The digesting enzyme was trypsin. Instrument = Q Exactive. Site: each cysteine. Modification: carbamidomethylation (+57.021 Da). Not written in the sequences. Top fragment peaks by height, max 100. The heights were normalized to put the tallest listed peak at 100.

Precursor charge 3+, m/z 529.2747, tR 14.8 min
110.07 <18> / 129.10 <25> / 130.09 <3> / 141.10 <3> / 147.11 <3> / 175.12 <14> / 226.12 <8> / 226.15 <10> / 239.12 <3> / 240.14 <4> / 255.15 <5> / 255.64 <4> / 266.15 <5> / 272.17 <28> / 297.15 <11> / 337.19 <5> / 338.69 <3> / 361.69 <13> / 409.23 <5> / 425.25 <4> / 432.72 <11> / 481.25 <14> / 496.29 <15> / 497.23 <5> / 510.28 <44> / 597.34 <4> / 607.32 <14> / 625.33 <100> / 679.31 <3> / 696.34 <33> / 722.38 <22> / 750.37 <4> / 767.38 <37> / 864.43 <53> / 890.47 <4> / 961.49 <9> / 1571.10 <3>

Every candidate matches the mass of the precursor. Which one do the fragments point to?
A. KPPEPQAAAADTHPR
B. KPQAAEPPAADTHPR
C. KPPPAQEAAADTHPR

KPQAAEPPAADTHPR, candidate B.

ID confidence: firm, 99%
Assigned peaks:
110.07: immonium H
175.12: y1
226.12: int. PQ
226.15: b2
240.14: b5-NH3 2+
255.15: y2-NH3
255.64: y4 2+
266.15: int. PPA
272.17: y2
297.15: int. PQA
337.19: b3-NH3
361.69: b7 2+
409.23: y3
425.25: b4
432.72: y8 2+
481.25: y9 2+
496.29: b5
510.28: y4
607.32: b6-H2O
625.33: b6
679.31: y6-NH3
696.34: y6
722.38: b7
767.38: y7
864.43: y8
890.47: b9
961.49: y9